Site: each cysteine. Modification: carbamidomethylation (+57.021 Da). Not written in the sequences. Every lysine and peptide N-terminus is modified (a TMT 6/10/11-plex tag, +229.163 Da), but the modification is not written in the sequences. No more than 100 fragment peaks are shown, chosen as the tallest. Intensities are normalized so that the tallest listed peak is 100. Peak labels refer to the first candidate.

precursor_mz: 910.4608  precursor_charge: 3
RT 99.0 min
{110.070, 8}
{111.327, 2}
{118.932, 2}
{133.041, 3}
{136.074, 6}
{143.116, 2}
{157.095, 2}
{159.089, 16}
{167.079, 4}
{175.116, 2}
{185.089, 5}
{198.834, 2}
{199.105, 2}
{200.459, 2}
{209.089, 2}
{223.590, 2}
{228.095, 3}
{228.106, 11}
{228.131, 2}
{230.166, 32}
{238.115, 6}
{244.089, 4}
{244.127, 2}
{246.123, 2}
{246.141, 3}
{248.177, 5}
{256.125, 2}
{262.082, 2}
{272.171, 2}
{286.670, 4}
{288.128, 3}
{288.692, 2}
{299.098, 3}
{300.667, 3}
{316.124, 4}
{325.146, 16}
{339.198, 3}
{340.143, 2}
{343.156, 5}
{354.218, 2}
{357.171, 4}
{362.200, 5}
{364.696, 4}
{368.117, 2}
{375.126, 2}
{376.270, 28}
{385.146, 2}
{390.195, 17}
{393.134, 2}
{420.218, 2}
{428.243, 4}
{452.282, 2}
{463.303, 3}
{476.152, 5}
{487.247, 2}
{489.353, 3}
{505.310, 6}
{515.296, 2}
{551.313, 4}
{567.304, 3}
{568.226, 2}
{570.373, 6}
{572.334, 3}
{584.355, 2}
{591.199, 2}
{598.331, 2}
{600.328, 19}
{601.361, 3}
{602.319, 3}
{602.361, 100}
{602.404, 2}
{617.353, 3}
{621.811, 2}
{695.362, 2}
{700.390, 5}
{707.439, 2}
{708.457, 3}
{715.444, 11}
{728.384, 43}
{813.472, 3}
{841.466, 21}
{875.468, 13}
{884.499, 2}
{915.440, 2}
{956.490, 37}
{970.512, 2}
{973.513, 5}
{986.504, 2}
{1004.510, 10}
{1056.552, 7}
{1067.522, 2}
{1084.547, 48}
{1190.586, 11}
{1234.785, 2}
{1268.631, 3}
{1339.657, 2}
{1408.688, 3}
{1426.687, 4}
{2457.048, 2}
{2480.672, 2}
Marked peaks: {"133.041": "imm(C(cam))", "157.095": "int. PS-CO", "159.089": "imm(W)", "167.079": "int. PS-H2O", "185.089": "int. PS", "230.166": "intact tag", "238.115": "int. PSA-H2O", "244.089": "int. DQ", "256.125": "int. PSA", "288.128": "int. WE-CO", "316.124": "int. WE", "339.198": "int. PLQ", "343.156": "int. PSAS", "357.171": "int. QID", "362.200": "a1", "376.270": "y1", "390.195": "b1", "452.282": "int. PLQI", "476.152": "int. WEC", "487.247": "b2", "505.310": "y2", "567.304": "int. PLQID", "572.334": "a3", "584.355": "y3-H2O", "600.328": "b3", "602.361": "y3", "695.362": "int. PLQIDQ", "700.390": "a4", "715.444": "y4", "728.384": "b4", "813.472": "a5", "841.466": "b5", "875.468": "y5", "956.490": "b6", "986.504": "y6-H2O", "1004.510": "y6", "1056.552": "a7", "1067.522": "b7-NH3", "1084.547": "b7", "1190.586": "y7", "1268.631": "b9", "1339.657": "b10", "1408.688": "b11-H2O", "1426.687": "b11"}
First choice: CPLQIDQPSASIWECLPEK [high]
PTMs: only the fixed ones
Mass error: -13.3 ppm
Backbone bonds with an ion: 17 of 18
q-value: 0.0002
Source protein: Protein FAM53B (Fam53b, Q8BGR5)
Location: 55-73

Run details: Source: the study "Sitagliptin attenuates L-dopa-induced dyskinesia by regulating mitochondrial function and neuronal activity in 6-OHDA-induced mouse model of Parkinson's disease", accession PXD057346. The sample was sourced from Mus musculus. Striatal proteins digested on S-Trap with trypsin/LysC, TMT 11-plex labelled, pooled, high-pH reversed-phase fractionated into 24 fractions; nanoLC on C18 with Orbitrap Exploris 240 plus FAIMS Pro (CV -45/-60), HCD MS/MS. Experimental condition: run type: fraction series; material: striatum; mixed conditions: vehicle + L-dopa and sitagliptin + L-dopa; fraction: fraction 03. Protease used: trypsin. The fragmentation method was HCD, and the measurements were made on Orbitrap Exploris 240.